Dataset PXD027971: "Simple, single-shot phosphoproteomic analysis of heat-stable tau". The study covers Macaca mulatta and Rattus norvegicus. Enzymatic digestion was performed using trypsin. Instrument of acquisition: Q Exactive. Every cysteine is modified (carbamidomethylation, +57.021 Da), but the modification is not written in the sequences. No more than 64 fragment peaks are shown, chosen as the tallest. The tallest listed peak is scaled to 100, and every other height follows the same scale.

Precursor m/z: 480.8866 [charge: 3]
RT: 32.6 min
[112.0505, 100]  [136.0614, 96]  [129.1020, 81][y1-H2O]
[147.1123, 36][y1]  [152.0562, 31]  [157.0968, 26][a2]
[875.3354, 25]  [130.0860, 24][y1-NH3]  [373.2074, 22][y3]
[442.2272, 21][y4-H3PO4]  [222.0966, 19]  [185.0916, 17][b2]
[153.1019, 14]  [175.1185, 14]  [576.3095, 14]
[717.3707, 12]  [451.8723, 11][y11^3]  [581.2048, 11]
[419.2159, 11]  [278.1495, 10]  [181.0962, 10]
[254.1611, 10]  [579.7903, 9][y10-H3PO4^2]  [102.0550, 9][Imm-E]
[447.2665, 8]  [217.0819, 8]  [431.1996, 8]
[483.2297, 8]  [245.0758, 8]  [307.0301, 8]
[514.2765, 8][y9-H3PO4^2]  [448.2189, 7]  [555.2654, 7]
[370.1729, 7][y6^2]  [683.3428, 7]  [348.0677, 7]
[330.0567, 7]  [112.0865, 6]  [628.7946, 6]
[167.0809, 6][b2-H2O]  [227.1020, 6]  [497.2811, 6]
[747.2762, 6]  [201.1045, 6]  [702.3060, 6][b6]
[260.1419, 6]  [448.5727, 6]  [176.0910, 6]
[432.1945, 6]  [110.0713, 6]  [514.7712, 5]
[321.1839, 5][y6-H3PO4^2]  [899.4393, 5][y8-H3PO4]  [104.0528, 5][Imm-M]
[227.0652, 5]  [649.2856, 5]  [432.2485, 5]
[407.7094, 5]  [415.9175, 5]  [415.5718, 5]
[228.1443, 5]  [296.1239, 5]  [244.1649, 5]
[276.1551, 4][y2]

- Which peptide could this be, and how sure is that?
  1. SPMKEEAKS(+79.97)PEK: very strong